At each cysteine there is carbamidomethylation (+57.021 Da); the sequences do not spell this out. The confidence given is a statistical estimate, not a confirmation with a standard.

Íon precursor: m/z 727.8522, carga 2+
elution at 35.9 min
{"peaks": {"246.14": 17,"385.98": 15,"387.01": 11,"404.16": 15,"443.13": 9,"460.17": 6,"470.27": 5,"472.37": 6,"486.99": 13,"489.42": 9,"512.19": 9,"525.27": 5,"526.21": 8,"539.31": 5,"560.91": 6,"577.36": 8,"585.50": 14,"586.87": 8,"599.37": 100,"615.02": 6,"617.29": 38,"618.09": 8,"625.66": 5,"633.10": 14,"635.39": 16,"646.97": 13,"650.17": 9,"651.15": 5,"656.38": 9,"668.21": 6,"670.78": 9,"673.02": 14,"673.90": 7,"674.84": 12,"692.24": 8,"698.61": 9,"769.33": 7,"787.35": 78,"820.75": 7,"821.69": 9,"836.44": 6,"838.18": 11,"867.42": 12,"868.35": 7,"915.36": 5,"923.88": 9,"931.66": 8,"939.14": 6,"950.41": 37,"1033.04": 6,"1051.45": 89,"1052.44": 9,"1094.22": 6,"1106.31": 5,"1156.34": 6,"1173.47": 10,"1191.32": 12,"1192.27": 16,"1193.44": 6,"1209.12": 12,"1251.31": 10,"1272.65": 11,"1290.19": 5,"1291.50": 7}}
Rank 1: QGW(diox)TYGIQQDVK - fairly high
Mods: dioxidation on W3; Chemical formula: C64H95N17O22; Calculated monoisotopic mass: 1453.6838 Da; Bonds covered: 6 of 11; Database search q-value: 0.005; Protein's organism: Mus musculus
Labelled peaks: 246.14 y2, 617.29 y5, 787.35 y7, 950.41 y8, 1051.45 y9, 526.21 y9^2, 635.39 y10^2, 404.16 b3, 668.21 b5, 838.18 b7, 769.33 y7-H2O, 385.98 b3-H2O, 650.17 b5-H2O, 1291.50 b11-NH3, 618.09 y5 13C, 1052.44 y9 13C

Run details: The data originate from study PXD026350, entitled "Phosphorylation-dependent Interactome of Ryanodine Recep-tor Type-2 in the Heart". Sample: Mus musculus. Sample details: material: heart ventricle lysate. Cleaved with trypsin. Instrument used: LTQ Orbitrap Discovery. Fragmentation used: CID. MS2 resolution: low (0.5 m/z tolerance).